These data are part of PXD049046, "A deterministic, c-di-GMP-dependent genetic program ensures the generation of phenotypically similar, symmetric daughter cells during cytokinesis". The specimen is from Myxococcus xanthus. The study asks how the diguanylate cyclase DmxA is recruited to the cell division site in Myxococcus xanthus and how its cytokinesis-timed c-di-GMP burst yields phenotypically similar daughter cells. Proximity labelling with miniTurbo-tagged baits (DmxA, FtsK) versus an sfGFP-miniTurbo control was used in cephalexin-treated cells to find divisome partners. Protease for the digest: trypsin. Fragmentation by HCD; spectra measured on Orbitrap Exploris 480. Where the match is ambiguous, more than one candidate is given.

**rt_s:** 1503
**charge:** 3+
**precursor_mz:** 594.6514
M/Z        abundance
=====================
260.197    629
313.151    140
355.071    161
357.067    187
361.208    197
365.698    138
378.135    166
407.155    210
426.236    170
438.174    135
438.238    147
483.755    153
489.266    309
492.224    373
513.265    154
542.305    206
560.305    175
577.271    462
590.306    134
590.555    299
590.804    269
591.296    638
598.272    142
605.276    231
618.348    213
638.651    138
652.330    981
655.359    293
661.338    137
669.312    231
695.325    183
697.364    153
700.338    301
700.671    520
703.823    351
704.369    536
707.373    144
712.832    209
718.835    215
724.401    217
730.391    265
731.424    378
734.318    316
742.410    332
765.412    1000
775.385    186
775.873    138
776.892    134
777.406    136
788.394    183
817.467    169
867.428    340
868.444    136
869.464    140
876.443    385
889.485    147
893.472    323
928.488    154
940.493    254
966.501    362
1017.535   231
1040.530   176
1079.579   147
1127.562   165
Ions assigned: 361.208 -> y3; 489.266 -> y4; 652.330 -> y5; 765.412 -> y6; 893.472 -> y7; 1127.562 -> y9; 742.410 -> b8; 889.485 -> b9; 1017.535 -> b10; 876.443 -> y7-NH3; 438.238 -> b5-NH3; 724.401 -> b8-H2O; 313.151 -> internal PGAS; 407.155 -> internal YQD; 426.236 -> internal PGASL; 513.265 -> internal PGASLS
Rank 1: TKPGASLSFQLYQDVK (0.99)
Molecular formula: C81H128N20O25 | Error: -2.0 ppm | Share of listed intensity explained: 30% | Measured neutral mass: 1780.932 Da | Residues whose order the peaks leave open: T1-L7, D14-K16